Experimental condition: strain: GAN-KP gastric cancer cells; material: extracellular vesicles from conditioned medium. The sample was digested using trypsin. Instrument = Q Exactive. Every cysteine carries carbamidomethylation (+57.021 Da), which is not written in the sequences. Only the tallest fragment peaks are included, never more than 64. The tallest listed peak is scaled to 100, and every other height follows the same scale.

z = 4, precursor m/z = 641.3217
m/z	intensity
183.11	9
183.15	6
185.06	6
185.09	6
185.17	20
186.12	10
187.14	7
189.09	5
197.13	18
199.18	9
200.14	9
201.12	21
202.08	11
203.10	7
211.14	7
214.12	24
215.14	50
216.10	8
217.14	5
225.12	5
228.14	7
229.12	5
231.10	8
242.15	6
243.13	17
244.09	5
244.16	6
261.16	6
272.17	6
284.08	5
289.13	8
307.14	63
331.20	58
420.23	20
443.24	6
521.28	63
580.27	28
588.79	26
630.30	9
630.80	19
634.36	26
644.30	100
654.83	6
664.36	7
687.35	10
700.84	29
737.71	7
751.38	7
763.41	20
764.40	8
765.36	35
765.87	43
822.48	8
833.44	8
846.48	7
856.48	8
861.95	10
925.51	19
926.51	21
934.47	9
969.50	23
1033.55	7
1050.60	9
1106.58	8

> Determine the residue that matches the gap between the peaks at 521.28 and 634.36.
The gap comes to 113.08. The residue that fits is leucine or isoleucine (L/I), residue mass 113.08.

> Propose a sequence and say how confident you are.
- KAYWQVHMDQLEVGNELTLCK (prob. 0.99)

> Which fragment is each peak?
183.11 = b2-NH3 | 187.14 = int LT-CO | 197.13 = int LT-H2O | 200.14 = b2 | 201.12 = int EV-CO | 215.14 = int LT | 216.10 = int DQ-CO | 225.12 = int LE-H2O | 228.14 = int QV | 229.12 = int EV | 242.15 = int QL | 243.13 = int LE | 244.09 = int DQ | 289.13 = y2-H2O | 307.14 = y2 | 420.23 = y3 | 521.28 = y4 | 580.27 = b9++ | 634.36 = y5 | 644.30 = b10++ | 700.84 = b11++ | 751.38 = y13-NH3++ | 763.41 = y6 | 765.36 = b12++ | 765.87 = b12++ 13C | 934.47 = y8 | 1033.55 = y9